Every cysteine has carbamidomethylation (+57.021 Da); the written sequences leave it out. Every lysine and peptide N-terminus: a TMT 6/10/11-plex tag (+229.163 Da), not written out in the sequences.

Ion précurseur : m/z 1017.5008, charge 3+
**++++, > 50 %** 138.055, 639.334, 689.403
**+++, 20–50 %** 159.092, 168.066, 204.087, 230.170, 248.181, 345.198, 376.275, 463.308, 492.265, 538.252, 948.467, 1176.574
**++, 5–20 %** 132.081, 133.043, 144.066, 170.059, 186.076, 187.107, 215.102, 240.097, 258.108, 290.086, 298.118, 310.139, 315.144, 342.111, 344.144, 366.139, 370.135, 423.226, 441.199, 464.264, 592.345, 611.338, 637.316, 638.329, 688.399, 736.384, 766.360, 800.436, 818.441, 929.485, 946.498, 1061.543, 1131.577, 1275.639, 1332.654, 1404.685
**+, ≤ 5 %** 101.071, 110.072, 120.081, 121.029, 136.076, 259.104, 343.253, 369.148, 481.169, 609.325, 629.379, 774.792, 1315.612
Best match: DFFPPDIDVEWQSNGQQEPESK
Probability correct: 0.99
Chemical formula: C131[13C]8H202N30[15N]2O45
Monoisotopic mass: 3049.4711 Da
Matched intensity: 70%
Bonds covered: 17 of 21
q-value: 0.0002
Neutral mass: 3049.481 Da
Order taken from the database: P5-D6, W11-Q12, S13-N14, G15-Q16
Peaks accounted for: 101.07: imm. Q, 120.08: imm. F, 159.09: imm. W, 187.11: internal DV-CO, 215.10: internal DV, 230.17: tag ion, 240.10: internal QE-H2O, 258.11: internal QE, 259.10: internal SNG, 310.14: internal PPD, 315.14: internal WQ, 344.14: internal DID, 345.20: b1, 376.28: y1, 441.20: internal PDID, 463.31: y2, 464.26: a2, 492.27: b2, 538.25: internal PPDID, 592.35: y3, 611.34: a3, 637.32: internal PPDIDV, 639.33: b3, 689.40: y4, 736.38: b4, 800.44: y5-H2O, 818.44: y5, 929.49: y6-NH3, 946.50: y6, 948.47: b6, 1061.54: b7, 1131.58: y8, 1176.57: b8, 1275.64: b9, 1315.61: y10-NH3, 1332.65: y10, 1404.69: b10

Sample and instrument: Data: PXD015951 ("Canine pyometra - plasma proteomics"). The sample was prepared from Canis lupus familiaris. Sample conditions: material: blood plasma. The protein sample was treated with trypsin for digestion. Instrument = Q Exactive Plus.